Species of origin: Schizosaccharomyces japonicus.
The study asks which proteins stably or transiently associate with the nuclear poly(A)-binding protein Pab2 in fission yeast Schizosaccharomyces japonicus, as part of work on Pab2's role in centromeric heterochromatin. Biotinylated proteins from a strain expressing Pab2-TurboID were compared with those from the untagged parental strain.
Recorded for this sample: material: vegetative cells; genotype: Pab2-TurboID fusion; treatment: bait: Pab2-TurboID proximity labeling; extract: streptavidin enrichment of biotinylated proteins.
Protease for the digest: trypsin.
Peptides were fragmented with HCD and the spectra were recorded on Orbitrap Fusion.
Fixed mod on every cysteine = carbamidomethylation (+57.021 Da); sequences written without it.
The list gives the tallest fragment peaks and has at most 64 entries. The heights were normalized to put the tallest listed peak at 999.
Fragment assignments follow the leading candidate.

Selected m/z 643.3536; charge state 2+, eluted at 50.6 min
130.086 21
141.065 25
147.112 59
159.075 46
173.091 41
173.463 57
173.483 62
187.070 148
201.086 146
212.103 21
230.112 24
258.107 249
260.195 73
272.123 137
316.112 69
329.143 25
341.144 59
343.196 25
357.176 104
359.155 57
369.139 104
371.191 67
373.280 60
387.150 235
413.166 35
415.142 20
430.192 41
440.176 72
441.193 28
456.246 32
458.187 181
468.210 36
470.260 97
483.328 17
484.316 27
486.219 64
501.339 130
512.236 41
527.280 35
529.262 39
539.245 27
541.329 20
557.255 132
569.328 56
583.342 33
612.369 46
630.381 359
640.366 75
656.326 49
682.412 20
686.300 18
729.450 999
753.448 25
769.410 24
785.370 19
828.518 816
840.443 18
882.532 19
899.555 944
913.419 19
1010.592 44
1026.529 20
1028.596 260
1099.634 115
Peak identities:
ion	m/z
y1 +K	147.112
y2 +I	260.195
y3 +I	373.280
y4 +Q	501.339
y5 +E	630.381
y6 +V	729.450
y7 +V	828.518
y8 +A	899.555
y9 +E	1028.596
y10 +A	1099.634
b2 +AD	187.070
b3 +A	258.107
b4 +E	387.150
b5 +A	458.187
b6 +V	557.255
b7 +V	656.326
b8 +E	785.370
b9 +Q	913.419
y1-NH3	130.086
y4-H2O	483.328
y4-NH3	484.316
y5-H2O	612.369
y8-NH3	882.532
y9-H2O	1010.592
b4-H2O	369.139
b5-H2O	440.176
b6-H2O	539.245
a2	159.075
a3	230.112
a4	359.155
a5	430.192
a6	529.262
internal-AE-CO	173.091
internal-AE	201.086
internal-AEA	272.123
internal-DAE	316.112
internal-VEQ	357.176
internal-EQI	371.191
internal-VVEQ	456.246
internal-VEQI	470.260
Match: ADAEAVVEQIIK (0.99)
Chemical formula: C56H96N14O20 | Theoretical neutral mass: 1284.6925 Da | Mass error: +0.1 ppm | Matched intensity: 88% | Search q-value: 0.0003 | Neutral mass: 1284.693 Da | Residues the ladder does not order: A1-D2